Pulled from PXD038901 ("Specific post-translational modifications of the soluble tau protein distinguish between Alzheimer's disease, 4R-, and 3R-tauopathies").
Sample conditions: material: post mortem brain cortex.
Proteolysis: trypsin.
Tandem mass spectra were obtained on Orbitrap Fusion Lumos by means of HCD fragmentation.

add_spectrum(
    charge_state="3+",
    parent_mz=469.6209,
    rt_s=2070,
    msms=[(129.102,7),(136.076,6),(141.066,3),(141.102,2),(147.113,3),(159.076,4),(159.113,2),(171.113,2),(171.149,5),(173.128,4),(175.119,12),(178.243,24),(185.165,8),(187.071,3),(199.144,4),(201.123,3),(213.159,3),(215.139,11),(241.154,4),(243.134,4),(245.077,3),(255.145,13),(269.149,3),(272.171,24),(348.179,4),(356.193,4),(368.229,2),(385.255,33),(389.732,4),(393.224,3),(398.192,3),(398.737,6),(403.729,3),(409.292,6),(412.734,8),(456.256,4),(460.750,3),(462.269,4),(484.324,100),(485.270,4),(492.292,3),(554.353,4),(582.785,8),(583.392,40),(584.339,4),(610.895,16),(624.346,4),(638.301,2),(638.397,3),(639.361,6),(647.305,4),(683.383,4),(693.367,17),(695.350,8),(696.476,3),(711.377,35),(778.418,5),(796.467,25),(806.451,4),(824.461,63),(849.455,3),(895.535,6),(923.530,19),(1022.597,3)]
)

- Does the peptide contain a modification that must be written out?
  No, none.

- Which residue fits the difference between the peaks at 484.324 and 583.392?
  Observed 99.068, residue mass 99.068, matched to valine (V).

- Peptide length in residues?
  Peptide length = 13 residues.

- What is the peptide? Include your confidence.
    GELRPASLVVLPR (99%)

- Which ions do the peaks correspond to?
  a2 159.076 | internal VV-CO 171.149 | internal SL-CO 173.128 | y1 175.119 | internal LV-CO 185.165 | b2 187.071 | internal VV 199.144 | internal SL 201.123 | internal LV 213.159 | internal EL-CO 215.139 | internal EL 243.134 | y2-NH3 255.145 | y2 272.171 | b7++ 356.193 | y3-NH3 368.229 | y3 385.255 | b8-H2O++ 403.729 | b8++ 412.734 | b4 456.256 | b9++ 462.269 | y4 484.324 | y10++ 554.353 | y5 583.392 | y11++ 610.895 | b6 624.346 | a7 683.383 | b7-H2O 693.367 | y6 696.476 | b7 711.377 | a8 796.467 | b8-H2O 806.451 | b8 824.461 | a9 895.535 | b9 923.530 | b10 1022.597